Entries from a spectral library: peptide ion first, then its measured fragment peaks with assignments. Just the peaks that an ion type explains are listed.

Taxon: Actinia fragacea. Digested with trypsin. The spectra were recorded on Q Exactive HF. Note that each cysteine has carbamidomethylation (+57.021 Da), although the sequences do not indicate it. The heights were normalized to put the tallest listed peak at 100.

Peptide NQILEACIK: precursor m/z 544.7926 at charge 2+
x=129.102 y=35 y1-18; x=130.086 y=12 y1-17; x=133.043 y=14 Imm-C(cam); x=147.112 y=33 y1; x=226.081 y=42 b2-17;
x=243.108 y=100 b2; x=260.196 y=16 y2; x=314.171 y=9 int. LEA; x=339.165 y=7 b3-17; x=356.193 y=23 b3;
x=420.225 y=24 y3; x=474.200 y=15 int. LEAC; x=491.262 y=41 y4; x=620.305 y=45 y5; x=733.388 y=98 y6;
x=846.474 y=62 y7
How sure: very high

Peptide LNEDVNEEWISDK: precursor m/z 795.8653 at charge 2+
x=102.055 y=17 Imm-E; x=129.102 y=44 y1-18; x=130.086 y=21 y1-17; x=147.112 y=34 y1; x=200.139 y=22 a2;
x=211.107 y=33 b2-17; x=228.134 y=100 b2; x=340.150 y=23 b3-17; x=349.171 y=92 y3; x=357.175 y=19 b3;
x=359.118 y=21 int. NED; x=455.175 y=18 b4-17; x=462.254 y=44 y4; x=472.202 y=27 b4; x=648.332 y=27 y5;
x=777.373 y=40 y6; x=906.425 y=21 y7; x=1020.467 y=71 y8
How sure: very high

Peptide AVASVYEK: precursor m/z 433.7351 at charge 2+
x=102.055 y=8 Imm-E; x=129.102 y=40 y1-18; x=130.086 y=13 y1-17; x=131.081 y=3 int. AS-28; x=136.075 y=51 Imm-Y;
x=143.118 y=100 a2; x=147.113 y=26 y1; x=159.076 y=4 int. AS; x=159.112 y=3 int. SV-28; x=171.112 y=35 b2;
x=187.108 y=3 int. SV; x=258.144 y=21 y2-18; x=263.139 y=3 int. VY; x=276.154 y=14 y2; x=293.112 y=5 int. YE;
x=421.207 y=4 y3-18; x=439.217 y=24 y3; x=538.288 y=8 y4; x=625.317 y=18 y5; x=678.342 y=4 y6-18;
x=696.354 y=56 y6; x=702.339 y=4 b7-18
How sure: very high